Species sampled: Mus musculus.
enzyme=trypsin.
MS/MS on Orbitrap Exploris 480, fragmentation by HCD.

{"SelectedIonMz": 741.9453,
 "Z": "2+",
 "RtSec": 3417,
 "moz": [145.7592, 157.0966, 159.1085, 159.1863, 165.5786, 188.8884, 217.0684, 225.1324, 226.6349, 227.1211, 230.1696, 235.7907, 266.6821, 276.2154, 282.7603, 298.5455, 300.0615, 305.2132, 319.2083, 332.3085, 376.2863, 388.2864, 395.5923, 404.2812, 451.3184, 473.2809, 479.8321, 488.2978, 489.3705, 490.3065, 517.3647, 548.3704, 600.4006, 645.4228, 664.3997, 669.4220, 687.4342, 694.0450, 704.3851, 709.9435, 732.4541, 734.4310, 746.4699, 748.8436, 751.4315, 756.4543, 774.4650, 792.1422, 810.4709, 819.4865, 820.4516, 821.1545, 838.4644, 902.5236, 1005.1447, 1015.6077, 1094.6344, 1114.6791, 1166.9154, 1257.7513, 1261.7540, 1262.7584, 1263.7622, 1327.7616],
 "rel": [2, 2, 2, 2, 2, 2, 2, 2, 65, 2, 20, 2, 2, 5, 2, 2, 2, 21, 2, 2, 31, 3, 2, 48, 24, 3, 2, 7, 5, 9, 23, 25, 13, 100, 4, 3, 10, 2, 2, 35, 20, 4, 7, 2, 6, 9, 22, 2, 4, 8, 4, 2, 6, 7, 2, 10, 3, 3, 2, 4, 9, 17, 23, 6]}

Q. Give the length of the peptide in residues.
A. The peptide is 8 residues long.

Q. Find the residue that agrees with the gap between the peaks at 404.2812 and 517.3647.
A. The two peaks differ by 113.0835; this matches leucine or isoleucine (L/I), residue mass 113.0841.

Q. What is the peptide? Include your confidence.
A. (+304.21)-VLM(+15.99)SSPPK(+304.21)
Estimated confidence: near certain

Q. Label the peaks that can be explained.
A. whole tag 305.2132, a1 376.2863, b1 404.2812, y1 451.3184, a2 489.3705, b2 517.3647, y2 548.3704, b3-CH4SO 600.4006, y3 645.4228, b3 664.3997, b4-CH4SO 687.4342, parent-CH4SO²⁺ 709.9435, y4 732.4541, b4 751.4315, b5-CH4SO 774.4650, a5 810.4709, y5 819.4865, b5-H2O 820.4516, b5 838.4644, y6-CH4SO 902.5236, y7-CH4SO 1015.6077

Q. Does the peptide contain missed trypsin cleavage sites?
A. No, none.

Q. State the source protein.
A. Nascent polypeptide-associated complex subunit alpha, muscle-specific form (Naca, P70670), residues 1711 to 1718.

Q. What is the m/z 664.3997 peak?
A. m/z 664.3997 is due to b3, that is, the first 3 residues (VLM), charge 1+.

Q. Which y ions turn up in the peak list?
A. y1, y2, y3, y4 and y5.